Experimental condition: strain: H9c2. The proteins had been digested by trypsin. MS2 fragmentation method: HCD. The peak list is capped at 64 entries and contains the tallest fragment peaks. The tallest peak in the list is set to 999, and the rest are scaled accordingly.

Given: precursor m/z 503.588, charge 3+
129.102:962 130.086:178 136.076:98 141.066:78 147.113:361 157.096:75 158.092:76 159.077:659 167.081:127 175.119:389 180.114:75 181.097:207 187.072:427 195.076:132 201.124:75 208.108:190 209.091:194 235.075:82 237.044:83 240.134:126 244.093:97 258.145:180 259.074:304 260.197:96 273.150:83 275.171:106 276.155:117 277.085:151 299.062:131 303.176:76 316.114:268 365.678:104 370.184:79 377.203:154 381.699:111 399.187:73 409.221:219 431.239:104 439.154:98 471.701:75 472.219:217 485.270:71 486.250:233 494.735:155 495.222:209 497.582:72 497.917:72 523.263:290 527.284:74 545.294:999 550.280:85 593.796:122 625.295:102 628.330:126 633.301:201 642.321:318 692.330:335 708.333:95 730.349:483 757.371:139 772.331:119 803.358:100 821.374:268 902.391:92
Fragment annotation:
y1 +R 175.119
y4 +GQA 431.239
y6 +SD 633.301
y7 +P 730.349
y7^2 365.678
y11^2 550.280
y12^2 +S 593.796
y13^2 +P 642.321
y1-17 158.092
b2-18 208.108
b2-17 209.091
b8-17^2 381.699
precursor-18^3 497.582
precursor-17^3 497.917
Top candidate: QPPSGPSKPSDGQAR
P(correct): 0.99
Other contenders: none
PTMs: none | Chemical formula: C62H101N21O23 | Calculated mass: 1507.7379 Da | Matched intensity: 21% | Cleavages seen: 7 of 14 | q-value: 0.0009 | Order taken from the database: Q1-P2, G5-K8, S10-D11, G12-A14
Probably co-isolated: DAEM(ox)PATEK (2+, m/z 504.22): y1 147.113, b2 187.072, y2 276.155, b3 316.114, y3 377.203, y5 545.294, y6 692.330, y7 821.374